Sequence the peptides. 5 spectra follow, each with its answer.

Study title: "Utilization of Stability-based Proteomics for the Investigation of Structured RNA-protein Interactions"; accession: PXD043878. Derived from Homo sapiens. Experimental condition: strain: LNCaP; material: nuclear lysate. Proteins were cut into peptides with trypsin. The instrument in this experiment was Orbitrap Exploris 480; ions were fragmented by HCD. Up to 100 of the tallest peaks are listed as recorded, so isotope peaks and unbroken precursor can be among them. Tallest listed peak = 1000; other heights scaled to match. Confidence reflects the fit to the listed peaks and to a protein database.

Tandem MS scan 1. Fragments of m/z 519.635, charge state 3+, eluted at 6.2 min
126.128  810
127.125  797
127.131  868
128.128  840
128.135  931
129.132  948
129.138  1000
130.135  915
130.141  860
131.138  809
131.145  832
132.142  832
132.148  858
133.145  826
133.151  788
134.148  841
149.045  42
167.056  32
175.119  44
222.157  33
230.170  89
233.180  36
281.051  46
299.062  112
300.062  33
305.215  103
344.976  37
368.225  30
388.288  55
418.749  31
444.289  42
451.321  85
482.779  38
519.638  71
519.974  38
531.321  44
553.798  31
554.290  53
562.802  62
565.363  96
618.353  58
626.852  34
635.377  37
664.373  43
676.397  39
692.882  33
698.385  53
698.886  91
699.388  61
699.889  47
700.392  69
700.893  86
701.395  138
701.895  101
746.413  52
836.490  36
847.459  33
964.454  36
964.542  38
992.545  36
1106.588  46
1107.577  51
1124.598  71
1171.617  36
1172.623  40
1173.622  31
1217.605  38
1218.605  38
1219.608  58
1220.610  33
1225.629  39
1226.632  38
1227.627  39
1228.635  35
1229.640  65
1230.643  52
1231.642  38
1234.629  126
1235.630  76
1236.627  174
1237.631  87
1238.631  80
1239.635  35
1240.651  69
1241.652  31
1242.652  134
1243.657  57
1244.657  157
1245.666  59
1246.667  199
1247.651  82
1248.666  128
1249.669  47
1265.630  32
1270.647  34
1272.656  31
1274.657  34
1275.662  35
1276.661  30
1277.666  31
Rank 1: [TMTpro]-RSSQTQNK[TMTpro] (confidence 0.99)
Residues the ladder does not order: R1-S3, Q4-Q6
Matched peaks: 451.321 is y1+, 565.363 is y2+, 635.377 is b3+, 992.545 is b6+, 1106.588 is b7+, 553.798 is b7++, 676.397 is y3-NH3+, 531.321 is b2-NH3+, 618.353 is b3-NH3+, 746.413 is b4-NH3+, 847.459 is b5-NH3+, 964.542 is a6+, 519.638 is precursor+++, 305.215 is whole tag, 126.128 is reporter, 127.125 is reporter, 127.131 is reporter, 128.128 is reporter, 128.135 is reporter, 129.132 is reporter, 129.138 is reporter, 130.135 is reporter, 130.141 is reporter, 131.138 is reporter, 131.145 is reporter, 132.142 is reporter, 132.148 is reporter, 133.145 is reporter, 133.151 is reporter, 134.148 is reporter, 519.974 is precursor+++ isotope

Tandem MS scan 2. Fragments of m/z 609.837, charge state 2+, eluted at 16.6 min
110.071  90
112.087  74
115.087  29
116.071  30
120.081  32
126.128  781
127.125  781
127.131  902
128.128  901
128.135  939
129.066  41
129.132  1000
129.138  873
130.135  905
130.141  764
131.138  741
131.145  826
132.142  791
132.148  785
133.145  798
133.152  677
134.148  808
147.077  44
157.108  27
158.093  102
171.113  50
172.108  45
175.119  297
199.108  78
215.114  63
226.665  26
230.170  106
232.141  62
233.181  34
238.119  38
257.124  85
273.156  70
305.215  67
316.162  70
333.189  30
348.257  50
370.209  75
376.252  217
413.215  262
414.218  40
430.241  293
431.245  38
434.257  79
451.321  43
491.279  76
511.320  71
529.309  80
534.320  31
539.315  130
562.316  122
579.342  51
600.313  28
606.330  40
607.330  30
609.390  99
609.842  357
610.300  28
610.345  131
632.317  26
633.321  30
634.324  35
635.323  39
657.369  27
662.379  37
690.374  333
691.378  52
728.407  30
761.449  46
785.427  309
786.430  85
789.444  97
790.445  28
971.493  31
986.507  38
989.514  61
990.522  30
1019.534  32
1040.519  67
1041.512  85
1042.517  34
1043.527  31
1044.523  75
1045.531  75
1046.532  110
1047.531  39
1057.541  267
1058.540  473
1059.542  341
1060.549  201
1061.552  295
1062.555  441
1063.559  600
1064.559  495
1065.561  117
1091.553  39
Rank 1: [TMTpro]-EGAQVPTGR (confidence 0.99)
Residues the ladder does not order: none
Matched peaks: 175.119 is y1+, 232.141 is y2+, 333.189 is y3+, 430.241 is y4+, 529.309 is y5+, 657.369 is y6+, 728.407 is y7+, 785.427 is y8+, 434.257 is b1+, 491.279 is b2+, 562.316 is b3+, 690.374 is b4+, 789.444 is b5+, 157.108 is y1-H2O+, 158.093 is y1-NH3+, 215.114 is y2-NH3+, 316.162 is y3-NH3+, 413.215 is y4-NH3+, 534.320 is a3+, 662.379 is a4+, 761.449 is a5+, 609.842 is precursor++, 257.124 is int(GAQ), 112.087 is R-NH3 immonium, 305.215 is whole tag, 126.128 is reporter, 127.125 is reporter, 127.131 is reporter, 128.128 is reporter, 128.135 is reporter, 129.132 is reporter, 129.138 is reporter, 130.135 is reporter, 130.141 is reporter, 131.138 is reporter, 131.145 is reporter, 132.142 is reporter, 132.148 is reporter, 133.145 is reporter, 133.152 is reporter, 134.148 is reporter, 414.218 is y4-NH3+ isotope, 431.245 is y4+ isotope, 610.345 is precursor++ isotope, 691.378 is b4+ isotope, 786.430 is y8+ isotope, 790.445 is b5+ isotope

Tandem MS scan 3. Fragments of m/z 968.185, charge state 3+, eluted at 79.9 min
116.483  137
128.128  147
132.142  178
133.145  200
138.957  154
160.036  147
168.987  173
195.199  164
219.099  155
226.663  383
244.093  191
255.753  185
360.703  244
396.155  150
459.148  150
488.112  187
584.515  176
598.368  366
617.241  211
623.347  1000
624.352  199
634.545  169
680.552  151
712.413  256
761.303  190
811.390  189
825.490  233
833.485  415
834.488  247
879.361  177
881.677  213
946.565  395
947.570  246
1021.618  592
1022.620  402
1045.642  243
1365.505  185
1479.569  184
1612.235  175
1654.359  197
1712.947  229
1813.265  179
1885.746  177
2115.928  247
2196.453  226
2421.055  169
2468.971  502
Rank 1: [TMTpro]-FGNPLLVQDVESYDPVLNPVLNR (confidence 0.90)
Residues the ladder does not order: F1-N3, P4-L5, Q8-D14, P15-V16, P19-R23
Matched peaks: 598.368 is y5+, 712.413 is y6+, 825.490 is y7+, 1021.618 is y9+, 623.347 is b3+, 833.485 is b5+, 946.565 is b6+, 1045.642 is b7+, 128.128 is reporter, 132.142 is reporter, 133.145 is reporter, 624.352 is b3+ isotope, 834.488 is b5+ isotope, 947.570 is b6+ isotope, 1022.620 is y9+ isotope

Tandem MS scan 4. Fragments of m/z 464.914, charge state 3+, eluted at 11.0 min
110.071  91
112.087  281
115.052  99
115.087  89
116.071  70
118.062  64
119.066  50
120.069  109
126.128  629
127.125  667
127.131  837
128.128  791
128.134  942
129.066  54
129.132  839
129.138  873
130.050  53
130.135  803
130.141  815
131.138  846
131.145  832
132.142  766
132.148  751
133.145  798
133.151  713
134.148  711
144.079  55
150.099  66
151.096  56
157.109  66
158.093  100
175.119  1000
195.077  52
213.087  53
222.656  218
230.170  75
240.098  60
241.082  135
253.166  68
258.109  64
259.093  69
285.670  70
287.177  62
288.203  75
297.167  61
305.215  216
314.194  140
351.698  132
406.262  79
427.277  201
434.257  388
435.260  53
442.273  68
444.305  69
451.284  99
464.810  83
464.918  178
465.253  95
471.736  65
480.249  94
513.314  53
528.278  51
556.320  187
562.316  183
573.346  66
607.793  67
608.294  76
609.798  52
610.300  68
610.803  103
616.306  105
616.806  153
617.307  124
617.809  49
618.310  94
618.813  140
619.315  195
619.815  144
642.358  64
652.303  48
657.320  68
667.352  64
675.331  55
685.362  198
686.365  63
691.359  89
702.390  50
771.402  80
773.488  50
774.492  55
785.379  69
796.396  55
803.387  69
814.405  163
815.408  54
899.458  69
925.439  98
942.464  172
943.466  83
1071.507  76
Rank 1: [TMTpro]-EQEEELRR (confidence 0.99)
Residues the ladder does not order: L6-R7
Matched peaks: 175.119 is y1+, 444.305 is y3+, 222.656 is y3++, 573.346 is y4+, 287.177 is y4++, 702.390 is y5+, 351.698 is y5++, 480.249 is y7++, 434.257 is b1+, 562.316 is b2+, 691.359 is b3+, 157.109 is y1-H2O+, 158.093 is y1-NH3+, 314.194 is y2-NH3+, 427.277 is y3-NH3+, 556.320 is y4-NH3+, 685.362 is y5-NH3+, 814.405 is y6-NH3+, 942.464 is y7-NH3+, 471.736 is y7-NH3++, 406.262 is a1+, 464.918 is precursor+++, 240.098 is int(QE-H2O), 241.082 is int(EE-H2O), 258.109 is int(QE), 259.093 is int(EE), 528.278 is int(EELR), 112.087 is R-NH3 immonium, 305.215 is whole tag, 126.128 is reporter, 127.125 is reporter, 127.131 is reporter, 128.128 is reporter, 128.134 is reporter, 129.132 is reporter, 129.138 is reporter, 130.135 is reporter, 130.141 is reporter, 131.138 is reporter, 131.145 is reporter, 132.142 is reporter, 132.148 is reporter, 133.145 is reporter, 133.151 is reporter, 134.148 is reporter, 435.260 is b1+ isotope, 465.253 is precursor+++ isotope, 686.365 is y5-NH3+ isotope, 815.408 is y6-NH3+ isotope, 943.466 is y7-NH3+ isotope

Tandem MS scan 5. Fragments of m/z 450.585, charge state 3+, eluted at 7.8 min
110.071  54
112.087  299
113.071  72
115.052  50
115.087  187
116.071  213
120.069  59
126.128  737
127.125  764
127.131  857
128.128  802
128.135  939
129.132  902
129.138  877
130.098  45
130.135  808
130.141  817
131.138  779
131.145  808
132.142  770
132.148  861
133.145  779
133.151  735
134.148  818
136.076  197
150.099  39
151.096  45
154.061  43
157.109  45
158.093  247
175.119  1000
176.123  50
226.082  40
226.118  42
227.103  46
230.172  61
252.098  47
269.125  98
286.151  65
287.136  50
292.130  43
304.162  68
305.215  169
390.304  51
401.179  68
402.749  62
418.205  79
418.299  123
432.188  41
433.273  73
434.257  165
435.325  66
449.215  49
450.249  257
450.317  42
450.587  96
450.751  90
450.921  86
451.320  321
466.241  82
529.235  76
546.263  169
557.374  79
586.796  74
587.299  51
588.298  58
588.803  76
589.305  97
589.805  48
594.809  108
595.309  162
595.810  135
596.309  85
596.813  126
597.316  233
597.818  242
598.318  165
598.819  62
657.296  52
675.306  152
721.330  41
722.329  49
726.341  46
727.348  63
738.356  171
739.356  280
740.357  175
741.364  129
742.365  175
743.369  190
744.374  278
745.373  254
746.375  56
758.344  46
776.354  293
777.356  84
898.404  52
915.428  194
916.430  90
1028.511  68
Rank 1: [TMTpro]-LRTEQNER (confidence 0.99)
Residues the ladder does not order: none
Matched peaks: 175.119 is y1+, 304.162 is y2+, 418.205 is y3+, 546.263 is y4+, 675.306 is y5+, 776.354 is y6+, 418.299 is b1+, 402.749 is b4++, 157.109 is y1-H2O+, 158.093 is y1-NH3+, 286.151 is y2-H2O+, 287.136 is y2-NH3+, 401.179 is y3-NH3+, 529.235 is y4-NH3+, 657.296 is y5-H2O+, 758.344 is y6-H2O+, 915.428 is y7-NH3+, 557.374 is b2-NH3+, 390.304 is a1+, 450.587 is precursor+++, 112.087 is R-NH3 immonium, 305.215 is whole tag, 126.128 is reporter, 127.125 is reporter, 127.131 is reporter, 128.128 is reporter, 128.135 is reporter, 129.132 is reporter, 129.138 is reporter, 130.135 is reporter, 130.141 is reporter, 131.138 is reporter, 131.145 is reporter, 132.142 is reporter, 132.148 is reporter, 133.145 is reporter, 133.151 is reporter, 134.148 is reporter, 176.123 is y1+ isotope, 450.921 is precursor+++ isotope, 777.356 is y6+ isotope, 916.430 is y7-NH3+ isotope